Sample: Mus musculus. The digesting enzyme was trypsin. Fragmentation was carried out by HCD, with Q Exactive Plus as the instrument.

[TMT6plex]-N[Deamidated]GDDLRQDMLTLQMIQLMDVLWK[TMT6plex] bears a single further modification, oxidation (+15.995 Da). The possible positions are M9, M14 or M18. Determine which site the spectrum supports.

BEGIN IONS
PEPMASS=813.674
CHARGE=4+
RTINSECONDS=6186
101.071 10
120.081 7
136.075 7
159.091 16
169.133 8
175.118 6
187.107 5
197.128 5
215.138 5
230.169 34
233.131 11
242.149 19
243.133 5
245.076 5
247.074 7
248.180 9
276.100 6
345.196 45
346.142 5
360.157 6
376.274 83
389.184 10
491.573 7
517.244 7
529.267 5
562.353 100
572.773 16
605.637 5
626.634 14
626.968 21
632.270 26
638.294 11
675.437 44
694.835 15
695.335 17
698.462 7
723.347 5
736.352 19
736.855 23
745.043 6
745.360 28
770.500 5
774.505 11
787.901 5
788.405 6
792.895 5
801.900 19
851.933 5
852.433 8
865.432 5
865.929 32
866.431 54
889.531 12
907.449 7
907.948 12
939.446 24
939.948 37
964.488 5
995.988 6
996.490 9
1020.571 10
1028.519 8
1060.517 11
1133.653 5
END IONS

A modification at M14 accounts for b14(2+) at 939.446, b15(2+) at 995.988 and y6 at 1020.571, whereas one at M18 does not. Agreement with b10(2+) at 694.835, b12(2+) at 801.900 and b13(2+) at 865.929 is found for M14 but not for M9. The peptide is [TMT6plex]-N[Deamidated]GDDLRQDMLTLQM[Oxidation]IQLMDVLWK[TMT6plex], with the modification on M14.

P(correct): 99%
Assigned peaks: 101.071 (Imm-Q), 159.091 (Imm-W), 197.128 (LT-H2O internal), 215.138 (LT internal), 230.169 (whole tag), 242.149 (LQ internal), 247.074 (DM internal), 276.100 (QM[Oxidation] internal), 345.196 (b1), 346.142 (MDV internal), 360.157 (DML internal), 376.274 (y1), 389.184 (LQM[Oxidation] internal), 517.244 (b3), 562.353 (y2), 572.773 (b8(2+)), 632.270 (b4), 638.294 (b9(2+)), 675.437 (y3), 694.835 (b10(2+)), 695.335 (b10(2+) iso1), 736.352 (b11-H2O(2+)), 736.855 (b11-H2O(2+) iso1), 745.360 (b5), 774.505 (y4), 792.895 (b12-H2O(2+)), 801.900 (b12(2+)), 865.929 (b13(2+)), 866.431 (b13(2+) iso1), 889.531 (y5), 939.446 (b14(2+)), 939.948 (b14(2+) iso1), 995.988 (b15(2+)), 996.490 (b15(2+) iso1), 1020.571 (y6), 1133.653 (y7)